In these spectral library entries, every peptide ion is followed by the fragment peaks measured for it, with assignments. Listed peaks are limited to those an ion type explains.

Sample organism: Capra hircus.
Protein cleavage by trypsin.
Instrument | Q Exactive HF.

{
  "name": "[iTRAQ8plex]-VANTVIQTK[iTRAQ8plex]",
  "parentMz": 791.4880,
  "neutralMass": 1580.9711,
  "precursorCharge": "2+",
  "mz": [101.071, 242.150, 305.209, 376.282, 386.203, 404.278, 447.322, 451.315, 475.315, 552.363, 561.363, 589.358, 662.409, 663.396, 672.396, 680.421, 690.406, 761.481, 771.467, 772.452, 789.474, 793.508, 892.572, 902.557, 993.620, 1030.615, 1107.660, 1178.699],
  "I": [5, 5, 32, 19, 9, 100, 4, 30, 31, 27, 4, 36, 14, 14, 21, 17, 43, 11, 17, 5, 40, 21, 5, 26, 4, 11, 6, 11],
  "ion": ["immonium Q", "int(IQ)", "cleaved tag", "a(1)", "int(ANTV)", "b(1)", "a(2)", "y(1)", "b(2)", "y(2)", "a(3)", "b(3)", "y(3)-H2O", "y(3)-NH3", "b(4)-H2O", "y(3)", "b(4)", "a(5)", "b(5)-H2O", "b(5)-NH3", "b(5)", "y(4)", "y(5)", "b(6)", "y(6)", "b(7)", "y(7)", "y(8)"]
}
Match confidence: confident, 99%

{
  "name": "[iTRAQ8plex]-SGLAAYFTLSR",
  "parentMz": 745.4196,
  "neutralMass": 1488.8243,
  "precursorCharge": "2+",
  "mz": [112.087, 136.076, 158.093, 175.119, 245.125, 262.151, 305.210, 306.143, 358.212, 392.242, 449.259, 459.257, 476.281, 534.353, 623.347, 633.379, 704.427, 786.419, 857.450, 867.482, 928.495, 1041.564, 1098.594],
  "I": [15, 92, 18, 100, 40, 21, 21, 15, 14, 36, 37, 22, 17, 39, 17, 49, 81, 24, 29, 50, 57, 17, 68],
  "ion": ["immonium R-NH3", "immonium Y", "y(1)-NH3", "y(1)", "y(2)-NH3", "y(2)", "cleaved tag", "int(AAY)", "y(3)-NH3", "b(1)", "b(2)", "y(4)-NH3", "y(4)", "a(3)", "y(5)", "b(4)", "b(5)", "y(6)", "y(7)", "b(6)", "y(8)", "y(9)", "y(10)"]
}
Match confidence: confident, 99%

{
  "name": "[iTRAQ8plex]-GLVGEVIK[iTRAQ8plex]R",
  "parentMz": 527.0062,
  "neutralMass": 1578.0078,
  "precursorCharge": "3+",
  "mz": [102.055, 112.087, 158.093, 175.119, 286.139, 305.210, 362.230, 410.285, 447.318, 475.313, 503.321, 552.856, 574.385, 631.405, 732.452, 760.446, 819.568, 859.521, 988.600, 1005.632, 1104.704],
  "I": [62, 18, 10, 100, 16, 31, 66, 17, 28, 75, 17, 16, 27, 18, 11, 36, 11, 17, 12, 33, 12],
  "ion": ["immonium E", "immonium R-NH3", "y(1)-NH3", "y(1)", "int(VGE)", "cleaved tag", "b(1)", "y(4)^2", "a(2)", "b(2)", "y(6)^2", "y(7)^2", "b(3)", "b(4)", "a(5)", "b(5)", "y(4)", "b(6)", "y(6)-NH3", "y(6)", "y(7)"]
}
Match confidence: confident, 99%